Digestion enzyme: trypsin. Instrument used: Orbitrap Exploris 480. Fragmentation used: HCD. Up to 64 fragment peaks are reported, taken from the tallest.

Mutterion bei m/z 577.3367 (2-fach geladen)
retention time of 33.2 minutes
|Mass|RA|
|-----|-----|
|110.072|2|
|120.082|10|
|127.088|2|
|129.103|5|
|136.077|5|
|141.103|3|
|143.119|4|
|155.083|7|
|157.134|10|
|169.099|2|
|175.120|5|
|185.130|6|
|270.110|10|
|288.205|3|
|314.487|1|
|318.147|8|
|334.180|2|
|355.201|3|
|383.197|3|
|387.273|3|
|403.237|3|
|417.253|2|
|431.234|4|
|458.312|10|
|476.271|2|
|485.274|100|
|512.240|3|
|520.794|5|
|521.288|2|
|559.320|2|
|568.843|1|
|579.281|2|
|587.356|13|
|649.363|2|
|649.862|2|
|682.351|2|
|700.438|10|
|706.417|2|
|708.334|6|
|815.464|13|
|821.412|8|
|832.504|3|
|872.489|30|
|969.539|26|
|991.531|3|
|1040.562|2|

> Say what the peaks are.
175.120: y1; 288.205: y2; 387.273: y3; 458.312: y4; 587.356: y5; 700.438: y6; 815.464: y7; 872.489: y8; 969.539: y9; 485.274: y9(2+); 520.794: y10(2+); 185.130: b2; 476.271: y9-H2O(2+); 157.134: a2; 127.088: int(PG-CO); 141.103: int(AP-CO); 155.083: int(PG); 169.099: int(AP); 270.110: int(PGD); 383.197: int(PGDL); 512.240: int(PGDLE)

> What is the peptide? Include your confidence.
IAPGDLEAVLR (prob. 99%)

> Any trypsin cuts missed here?
It has none.

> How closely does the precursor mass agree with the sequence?
Calculated m/z 577.3324 implies an error of +7.4 ppm.

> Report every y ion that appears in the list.
y1, y2, y3, y4, y5, y6, y7, y8, y9 and y10.